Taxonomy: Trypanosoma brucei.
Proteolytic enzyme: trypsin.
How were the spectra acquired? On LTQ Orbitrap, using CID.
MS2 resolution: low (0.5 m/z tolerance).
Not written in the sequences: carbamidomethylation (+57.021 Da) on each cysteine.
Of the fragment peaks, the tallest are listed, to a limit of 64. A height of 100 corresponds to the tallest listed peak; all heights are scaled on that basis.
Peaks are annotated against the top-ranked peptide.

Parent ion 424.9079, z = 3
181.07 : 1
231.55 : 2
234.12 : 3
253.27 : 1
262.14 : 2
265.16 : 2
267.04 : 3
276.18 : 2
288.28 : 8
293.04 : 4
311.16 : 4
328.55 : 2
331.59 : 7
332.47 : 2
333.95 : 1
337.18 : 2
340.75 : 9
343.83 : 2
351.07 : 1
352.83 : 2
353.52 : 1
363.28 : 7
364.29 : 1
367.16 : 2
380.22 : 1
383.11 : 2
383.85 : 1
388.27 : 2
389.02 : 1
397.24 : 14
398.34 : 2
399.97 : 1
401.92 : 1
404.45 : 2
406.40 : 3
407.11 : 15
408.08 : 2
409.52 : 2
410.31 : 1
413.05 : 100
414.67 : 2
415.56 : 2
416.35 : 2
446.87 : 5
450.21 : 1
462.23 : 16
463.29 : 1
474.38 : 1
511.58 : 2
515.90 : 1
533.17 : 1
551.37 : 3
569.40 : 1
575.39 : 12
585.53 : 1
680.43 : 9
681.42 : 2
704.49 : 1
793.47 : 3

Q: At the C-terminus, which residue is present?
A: Lysine, written K.

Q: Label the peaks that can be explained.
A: 462.23 (y4), 397.24 (b7-H2O++), 575.39 (y5), 680.43 (b6-H2O), 340.75 (b6-H2O++), 288.28 (y5++), 363.28 (y3), 406.40 (b7++), 234.12 (y2), 793.47 (b7-H2O), 551.37 (b5-H2O), 276.18 (b5-H2O++), 681.42 (b6-H2O 13C), 463.29 (y4 13C), 364.29 (y3 13C)

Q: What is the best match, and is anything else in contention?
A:
  EKLPTELVESK: 0.98